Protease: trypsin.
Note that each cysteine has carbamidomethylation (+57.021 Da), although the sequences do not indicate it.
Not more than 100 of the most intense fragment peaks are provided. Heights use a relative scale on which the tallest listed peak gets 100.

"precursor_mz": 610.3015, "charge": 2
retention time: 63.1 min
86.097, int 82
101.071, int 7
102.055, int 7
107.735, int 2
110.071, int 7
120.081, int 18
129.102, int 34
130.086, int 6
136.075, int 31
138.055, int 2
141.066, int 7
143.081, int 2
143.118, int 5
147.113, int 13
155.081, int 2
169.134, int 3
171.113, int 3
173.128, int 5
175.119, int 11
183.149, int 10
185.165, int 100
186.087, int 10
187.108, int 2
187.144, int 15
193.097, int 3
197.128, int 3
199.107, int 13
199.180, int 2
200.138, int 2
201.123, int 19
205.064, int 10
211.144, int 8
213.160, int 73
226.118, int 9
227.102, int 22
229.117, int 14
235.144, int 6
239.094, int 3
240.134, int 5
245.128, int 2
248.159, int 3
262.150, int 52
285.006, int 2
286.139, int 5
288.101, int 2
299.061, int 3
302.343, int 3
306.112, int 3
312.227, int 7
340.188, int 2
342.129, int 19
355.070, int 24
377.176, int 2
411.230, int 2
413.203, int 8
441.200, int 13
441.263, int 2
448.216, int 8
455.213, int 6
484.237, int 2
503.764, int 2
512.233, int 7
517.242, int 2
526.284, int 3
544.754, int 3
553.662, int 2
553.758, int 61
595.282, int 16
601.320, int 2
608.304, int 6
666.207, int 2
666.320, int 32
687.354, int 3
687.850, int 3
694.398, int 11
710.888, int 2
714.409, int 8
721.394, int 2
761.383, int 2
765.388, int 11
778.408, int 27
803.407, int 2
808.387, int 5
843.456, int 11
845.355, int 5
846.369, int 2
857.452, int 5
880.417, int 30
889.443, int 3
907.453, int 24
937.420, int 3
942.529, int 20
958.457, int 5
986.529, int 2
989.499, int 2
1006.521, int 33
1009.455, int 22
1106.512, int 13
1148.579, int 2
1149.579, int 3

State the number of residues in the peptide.
11 residues in total.

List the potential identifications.
#1 IPEDVAFADSR	0.99

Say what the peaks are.
imm L/I at 86.10, imm E at 102.06, imm F at 120.08, y1 at 175.12, a2 at 183.15, b2 at 211.14, y2-NH3 at 245.13, y2 at 262.15, DVA internal at 286.14, b3 at 340.19, PED internal at 342.13, y3 at 377.18, PEDV internal at 441.20, y4 at 448.22, b4 at 455.21, PEDVA internal at 512.23, y10-H2O 2+ at 544.75, y10 2+ at 553.76, y5 at 595.28, y6 at 666.32, y7 at 765.39, y8 at 880.42, b9 at 958.46, y9 at 1009.46, y10 at 1106.51

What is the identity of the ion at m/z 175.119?
The ion at m/z 175.119 is y1, corresponding to the last residue (R), charge 1+.

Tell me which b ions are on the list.
b2, b3, b4 and b9.